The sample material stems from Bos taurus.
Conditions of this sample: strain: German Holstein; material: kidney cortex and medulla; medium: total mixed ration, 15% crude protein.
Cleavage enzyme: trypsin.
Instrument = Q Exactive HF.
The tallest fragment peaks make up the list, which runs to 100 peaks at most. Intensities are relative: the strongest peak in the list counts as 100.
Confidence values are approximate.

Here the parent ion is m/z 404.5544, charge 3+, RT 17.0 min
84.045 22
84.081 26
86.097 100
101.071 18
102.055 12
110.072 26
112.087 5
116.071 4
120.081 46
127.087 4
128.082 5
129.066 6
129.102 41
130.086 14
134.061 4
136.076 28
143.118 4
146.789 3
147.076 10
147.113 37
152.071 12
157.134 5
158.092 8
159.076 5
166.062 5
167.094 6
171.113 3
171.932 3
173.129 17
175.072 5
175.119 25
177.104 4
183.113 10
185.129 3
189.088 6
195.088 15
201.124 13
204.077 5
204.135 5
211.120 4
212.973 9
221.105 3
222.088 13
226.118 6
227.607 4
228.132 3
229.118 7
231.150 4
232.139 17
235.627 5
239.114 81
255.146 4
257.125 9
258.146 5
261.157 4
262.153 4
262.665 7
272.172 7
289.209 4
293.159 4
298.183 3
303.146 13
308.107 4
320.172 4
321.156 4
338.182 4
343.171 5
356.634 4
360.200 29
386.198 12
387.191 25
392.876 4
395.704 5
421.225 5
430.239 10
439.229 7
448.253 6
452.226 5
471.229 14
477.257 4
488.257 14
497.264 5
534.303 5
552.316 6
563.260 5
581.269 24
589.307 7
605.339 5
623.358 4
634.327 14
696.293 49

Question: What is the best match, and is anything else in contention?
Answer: SLHTLATQQGR
Confidence: 99%

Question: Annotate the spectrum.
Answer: 84.045: Imm-Q-NH3, 86.097: Imm-L/I, 101.071: Imm-Q, 110.072: Imm-H, 112.087: Imm-R-NH3, 158.092: y1-NH3, 173.129: a2, 175.119: y1, 183.113: b2-H2O, 201.124: b2, 232.139: y2, 320.172: b3-H2O, 338.182: b3, 343.171: y3-NH3, 360.200: y3, 421.225: b4-H2O, 439.229: b4, 471.229: y4-NH3, 488.257: y4, 497.264: y9-H2O²⁺, 534.303: b5-H2O, 552.316: b5, 589.307: y5, 605.339: b6-H2O, 623.358: b6

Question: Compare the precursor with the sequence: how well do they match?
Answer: The error is -0.4 ppm, given a calculated m/z of 404.5546.

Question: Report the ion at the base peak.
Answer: Peak m/z 86.097 -> Imm-L/I: the immonium ion of leucine or isoleucine.